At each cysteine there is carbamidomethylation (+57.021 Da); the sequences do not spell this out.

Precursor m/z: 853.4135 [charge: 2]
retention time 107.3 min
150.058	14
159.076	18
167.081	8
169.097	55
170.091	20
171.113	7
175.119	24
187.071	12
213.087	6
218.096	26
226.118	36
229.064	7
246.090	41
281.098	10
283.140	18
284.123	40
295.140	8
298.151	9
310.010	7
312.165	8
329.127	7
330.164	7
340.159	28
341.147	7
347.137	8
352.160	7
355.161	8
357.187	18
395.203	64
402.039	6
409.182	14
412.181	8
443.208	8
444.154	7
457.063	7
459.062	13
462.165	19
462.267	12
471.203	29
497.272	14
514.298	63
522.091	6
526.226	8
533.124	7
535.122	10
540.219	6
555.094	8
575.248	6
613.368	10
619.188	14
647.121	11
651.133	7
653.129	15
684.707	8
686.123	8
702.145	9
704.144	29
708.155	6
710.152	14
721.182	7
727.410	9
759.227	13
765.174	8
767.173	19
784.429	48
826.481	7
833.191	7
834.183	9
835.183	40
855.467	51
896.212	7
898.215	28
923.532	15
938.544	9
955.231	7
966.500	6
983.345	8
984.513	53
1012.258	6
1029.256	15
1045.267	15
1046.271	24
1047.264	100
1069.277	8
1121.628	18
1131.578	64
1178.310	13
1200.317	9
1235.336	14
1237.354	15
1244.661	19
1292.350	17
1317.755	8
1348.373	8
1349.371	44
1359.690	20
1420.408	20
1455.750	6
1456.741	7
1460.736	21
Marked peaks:
m/z 175.119: y1
m/z 514.298: y4
m/z 613.368: y5
m/z 727.410: y6
m/z 784.429: y7
m/z 855.467: y8
m/z 984.513: y9
m/z 1131.578: y10
m/z 1244.661: y11
m/z 1359.690: y12
m/z 1460.736: y13
m/z 246.090: b2
m/z 347.137: b3
m/z 462.165: b4
m/z 575.248: b5
m/z 497.272: y4-NH3
m/z 966.500: y9-H2O
m/z 229.064: b2-NH3
m/z 329.127: b3-H2O
m/z 444.154: b4-H2O
m/z 218.096: a2
m/z 330.164: internal TDL
Best match: NMTDLFEAGNVPLER - 0.99
Mods: none
Chemical formula: C73H116N20O25S
Theoretical neutral mass: 1704.8141 Da
Precursor mass error: -1.0 ppm
Explained intensity: 31%
Bond coverage: 11 of 14
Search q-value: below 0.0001
Organism: Ruegeria pomeroyi
Neutral mass: 1704.812 Da
Stretches of unproven order: N1-M2, P12-E14
Another precursor seems to contribute: IALASRPTGAPEAANFSLEEAPVPTPGPGEVLVR (4+), giving y8 826.481, y9 923.532, b10 938.544, y11 1121.628, y13 1317.755

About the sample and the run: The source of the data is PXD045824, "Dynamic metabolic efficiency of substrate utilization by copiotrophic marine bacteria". Species in the dataset: Alteromonas macleodii and Ruegeria pomeroyi DSS-3. Sample conditions: strain: DSS-3; material: cells; medium: glucose + acetate. The protease here was trypsin. Instrument: Orbitrap Fusion.